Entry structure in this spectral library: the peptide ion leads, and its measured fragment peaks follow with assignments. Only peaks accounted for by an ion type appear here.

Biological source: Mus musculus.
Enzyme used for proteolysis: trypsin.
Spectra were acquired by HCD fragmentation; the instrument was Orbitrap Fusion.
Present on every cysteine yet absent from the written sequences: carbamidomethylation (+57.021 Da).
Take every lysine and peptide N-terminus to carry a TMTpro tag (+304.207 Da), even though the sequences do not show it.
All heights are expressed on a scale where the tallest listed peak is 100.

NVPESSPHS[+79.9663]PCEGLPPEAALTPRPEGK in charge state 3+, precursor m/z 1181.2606
{305.214, 14%} "cleaved tag", {419.258, 37%} "b1", {451.321, 12%} "y1", {490.332, 23%} "a2", {518.326, 67%} "b2"
{576.803, 11%} "b8++", {611.313, 14%} "b9-H3PO4++", {672.402, 12%} "y10++", {734.439, 10%} "y4", {744.422, 16%} "b4"
{831.460, 15%} "b5", {833.976, 100%} "y13++", {853.359, 11%} "b12++", {881.880, 18%} "b13++", {889.430, 14%} "b14-H3PO4++"
{900.478, 11%} "b6-H2O", {918.484, 32%} "b6", {938.428, 10%} "b14++", {987.589, 12%} "y6", {1112.096, 21%} "y18++"
{1112.597, 35%} "y18++ iso1", {1148.603, 85%} "parent-H3PO4+++", {1152.599, 16%} "b8", {1221.619, 36%} "b9-H3PO4", {1343.807, 10%} "y10"
{1463.739, 13%} "y25-H3PO4++", {1569.886, 10%} "y12", {1570.883, 14%} "y12 iso1", {1666.945, 58%} "y13"
Posterior probability: 0.99

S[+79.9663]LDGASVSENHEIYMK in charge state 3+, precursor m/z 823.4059
{110.071, 80%} "immonium H", {224.115, 7%} "NH-CO internal", {252.109, 9%} "NH internal", {267.109, 12%} "HE internal", {305.215, 17%} "cleaved tag"
{381.151, 11%} "ENH internal", {451.321, 55%} "y1", {487.320, 16%} "b2-H3PO4", {562.808, 15%} "y6++", {582.361, 53%} "y2"
{602.349, 32%} "b3-H3PO4", {659.372, 7%} "b4-H3PO4", {692.346, 20%} "b11-H3PO4++", {700.325, 12%} "b3", {727.862, 7%} "y9++"
{730.405, 7%} "b5-H3PO4", {741.338, 11%} "b11++", {745.425, 100%} "y3", {756.867, 49%} "b12-H3PO4++", {790.748, 37%} "parent-H3PO4+++"
{805.853, 19%} "b12++", {813.410, 19%} "b13-H3PO4++", {817.439, 13%} "b6-H3PO4", {828.386, 6%} "b5", {858.509, 63%} "y4"
{876.438, 7%} "y13-NH3++", {884.947, 12%} "y13++", {894.941, 6%} "b14-H3PO4++", {897.400, 12%} "b6-H2O", {916.515, 11%} "b7-H3PO4"
{987.553, 45%} "y5", {996.476, 8%} "b7-H2O", {1124.611, 9%} "y6", {1132.584, 13%} "b9-H3PO4", {1246.622, 26%} "b10-H3PO4"
{1344.604, 7%} "b10", {1454.729, 7%} "y9"
Posterior probability: 0.99

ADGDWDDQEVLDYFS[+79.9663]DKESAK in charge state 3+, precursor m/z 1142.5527
{258.109, 7%} "QE internal", {305.215, 21%} "cleaved tag", {376.253, 22%} "b1", {451.320, 27%} "y1", {491.278, 51%} "b2"
{522.359, 14%} "y2", {548.299, 7%} "b3", {585.872, 38%} "y5++", {609.390, 23%} "y3", {643.386, 15%} "y6++"
{663.328, 60%} "b4", {677.896, 17%} "y7-H3PO4++", {726.884, 8%} "y7++", {738.433, 19%} "y4", {751.433, 18%} "y8-H3PO4++"
{832.962, 48%} "y9-H3PO4++", {849.413, 20%} "b5", {881.951, 7%} "y9++", {890.479, 14%} "y10-H3PO4++", {947.018, 16%} "y11-H3PO4++"
{964.433, 38%} "b6", {996.549, 7%} "y12-H3PO4++", {1079.460, 46%} "b7", {1109.890, 100%} "parent-H3PO4+++", {1125.100, 8%} "y14-H3PO4++"
{1136.540, 8%} "parent-H2O+++", {1170.736, 14%} "y5", {1336.564, 28%} "b9", {1419.198, 11%} "y19-H3PO4++", {1435.624, 23%} "b10"
{1501.857, 17%} "y8-H3PO4", {1548.719, 13%} "b11", {1663.750, 17%} "b12"
Posterior probability: 0.99

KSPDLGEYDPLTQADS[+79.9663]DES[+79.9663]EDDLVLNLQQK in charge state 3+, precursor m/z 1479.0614
{305.215, 10%} "cleaved tag", {369.264, 8%} "b1++", {412.779, 8%} "b2++", {451.321, 54%} "y1", {518.817, 29%} "b4++"
{562.351, 8%} "y2-NH3", {579.378, 40%} "y2", {626.316, 9%} "PLTQAD internal", {668.392, 16%} "b7++", {690.414, 16%} "y3-NH3"
{707.438, 35%} "y3", {737.518, 30%} "b1", {798.434, 11%} "b9-H2O++", {806.535, 6%} "b2-H2O", {807.438, 100%} "b9++"
{820.522, 30%} "y4", {824.550, 21%} "b2", {855.965, 10%} "b10++", {912.505, 19%} "b11++", {934.564, 56%} "y5"
{954.027, 11%} "b12-H2O++", {963.033, 9%} "b12++", {1018.058, 10%} "b13-H2O++", {1027.060, 10%} "b13++", {1036.624, 23%} "b4"
{1047.647, 62%} "y6", {1062.580, 9%} "b14++", {1120.093, 7%} "b15++", {1146.713, 15%} "y7", {1149.715, 12%} "b5"
{1206.739, 8%} "b6", {1259.801, 6%} "y8", {1335.785, 8%} "b7", {1498.844, 7%} "b8", {1613.869, 45%} "b9"
{1824.006, 8%} "b11"
Posterior probability: 0.98

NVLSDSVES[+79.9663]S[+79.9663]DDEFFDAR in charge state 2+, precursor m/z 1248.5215
{175.119, 16%} "y1", {229.130, 6%} "y2-NH3", {246.156, 100%} "y2", {305.214, 5%} "cleaved tag", {361.184, 7%} "y3"
{391.266, 4%} "a1", {419.258, 32%} "b1", {490.332, 14%} "a2", {518.327, 28%} "b2", {631.409, 27%} "b3"
{655.319, 10%} "y5", {718.442, 11%} "b4", {766.356, 8%} "y6-H2O", {784.363, 25%} "y6", {833.470, 30%} "b5"
{899.393, 14%} "y7", {920.499, 10%} "b6", {1001.558, 6%} "b7-H2O", {1014.420, 5%} "y8", {1015.418, 6%} "y8 iso1"
{1019.574, 12%} "b7", {1148.614, 11%} "b8"
Posterior probability: 0.99

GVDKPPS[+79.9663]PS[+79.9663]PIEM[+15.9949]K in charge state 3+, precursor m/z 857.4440
{305.214, 30%} "cleaved tag", {451.320, 27%} "y1", {461.306, 10%} "b2", {504.820, 36%} "b4++", {534.356, 18%} "y2-CH4SO"
{553.347, 27%} "b5++", {576.331, 57%} "b3", {598.356, 15%} "y2", {636.384, 100%} "b7-H3PO4++", {645.388, 19%} "DKP internal"
{663.401, 17%} "y3-CH4SO", {727.400, 14%} "y3", {768.403, 15%} "b9-H3PO4++", {824.786, 30%} "parent-H3PO4+++", {873.542, 35%} "y5-CH4SO"
{937.536, 28%} "y5", {1008.634, 36%} "b4", {1103.617, 15%} "y7-H3PO4", {1201.594, 7%} "y7", {1271.763, 15%} "b7-H3PO4"
Posterior probability: 0.99